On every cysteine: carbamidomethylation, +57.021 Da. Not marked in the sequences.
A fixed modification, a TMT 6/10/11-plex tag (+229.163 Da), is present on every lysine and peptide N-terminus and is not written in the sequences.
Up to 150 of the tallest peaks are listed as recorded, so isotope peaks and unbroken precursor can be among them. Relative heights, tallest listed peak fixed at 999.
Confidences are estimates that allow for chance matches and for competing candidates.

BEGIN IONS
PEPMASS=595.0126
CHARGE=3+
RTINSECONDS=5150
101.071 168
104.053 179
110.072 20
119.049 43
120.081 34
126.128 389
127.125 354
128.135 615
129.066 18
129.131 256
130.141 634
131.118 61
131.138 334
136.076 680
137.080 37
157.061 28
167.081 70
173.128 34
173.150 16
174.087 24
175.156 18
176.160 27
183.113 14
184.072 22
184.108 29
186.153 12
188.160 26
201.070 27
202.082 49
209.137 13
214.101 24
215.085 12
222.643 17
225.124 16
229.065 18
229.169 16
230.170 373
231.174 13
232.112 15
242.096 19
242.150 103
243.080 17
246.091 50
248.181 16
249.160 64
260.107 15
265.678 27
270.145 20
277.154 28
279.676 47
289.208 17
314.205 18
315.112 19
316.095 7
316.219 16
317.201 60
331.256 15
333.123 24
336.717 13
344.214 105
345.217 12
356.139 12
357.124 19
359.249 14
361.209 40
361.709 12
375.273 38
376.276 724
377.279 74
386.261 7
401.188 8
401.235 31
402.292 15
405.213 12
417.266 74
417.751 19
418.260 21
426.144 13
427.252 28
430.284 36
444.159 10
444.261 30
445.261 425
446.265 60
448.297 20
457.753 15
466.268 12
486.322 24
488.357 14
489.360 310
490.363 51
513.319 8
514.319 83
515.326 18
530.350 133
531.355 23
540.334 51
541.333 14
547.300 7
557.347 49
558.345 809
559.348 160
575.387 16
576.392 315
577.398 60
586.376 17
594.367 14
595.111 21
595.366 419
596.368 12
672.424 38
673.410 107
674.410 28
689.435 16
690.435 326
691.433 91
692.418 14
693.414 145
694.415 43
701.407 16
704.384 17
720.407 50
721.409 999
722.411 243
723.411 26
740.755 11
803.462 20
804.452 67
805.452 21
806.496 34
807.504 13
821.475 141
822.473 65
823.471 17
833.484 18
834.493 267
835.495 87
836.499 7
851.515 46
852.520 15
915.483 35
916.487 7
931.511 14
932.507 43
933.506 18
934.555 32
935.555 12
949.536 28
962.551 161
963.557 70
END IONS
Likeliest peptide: NTLYLQMNSLK, 95%
PTMs: only the fixed ones; Elemental formula: C74[13C]8H137N17[15N]2O22S; Share of listed intensity explained: 84%; Bond coverage: 10 of 10; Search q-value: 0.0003; Precursor neutral mass: 1782.016 Da; Order taken from the database: none
Fragment matches: Imm-Q at 101.071, Imm-M at 104.053, reporter ion at 126.128, reporter ion at 127.125, reporter ion at 128.135, reporter ion at 129.131, reporter ion at 130.141, reporter ion at 131.138, Imm-Y at 136.076, Imm-Y isotope at 137.080, int. NS-CO at 174.087, int. NS-H2O at 184.072, int. NS at 202.082, tag ion at 230.170, tag ion isotope at 231.174, int. QM-CO at 232.112, int. LQ at 242.150, int. MN at 246.091, int. LY-CO at 249.160, int. QM at 260.107, int. LY at 277.154, int. MNS-H2O at 315.112, a1 at 316.219, int. MNS at 333.123, y4-H2O++ at 336.717, b1 at 344.214, b1 isotope at 345.217, y1-NH3 at 359.249, y1 at 376.276, y1 isotope at 377.279, int. YLQ at 405.213, a2 at 417.266, b2-H2O at 427.252, b2 at 445.261, b2 isotope at 446.265, y6-H2O++ at 466.268, y2 at 489.360, y2 isotope at 490.363, a3 at 530.350, a3 isotope at 531.355, b3-H2O at 540.334, b3-H2O isotope at 541.333, b3 at 558.345, b3 isotope at 559.348, y3 at 576.392, y3 isotope at 577.398, y4-H2O at 672.424, y4-NH3 at 673.410, y4-NH3 isotope at 674.410, y4 at 690.435, y4 isotope at 691.433, a4 at 693.414, a4 isotope at 694.415, b4-NH3 at 704.384, y10++ at 720.407, b4 at 721.409, b4 isotope at 722.411, b4 2nd isotope at 723.411, y5-H2O at 803.462, y5-NH3 at 804.452, y5-NH3 isotope at 805.452, a5 at 806.496, a5 isotope at 807.504, y5 at 821.475, y5 isotope at 822.473, y5 2nd isotope at 823.471, b5 at 834.493, b5 isotope at 835.495, b5 2nd isotope at 836.499, y6-NH3 at 932.507, y6-NH3 isotope at 933.506, a6 at 934.555, a6 isotope at 935.555, y6 at 949.536, b6 at 962.551, b6 isotope at 963.557

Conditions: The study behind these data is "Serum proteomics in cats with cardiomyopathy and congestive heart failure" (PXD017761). Organism: Felis catus. Experimental condition: material: serum. The proteins were cleaved with trypsin. Note that the instrument was Q Exactive.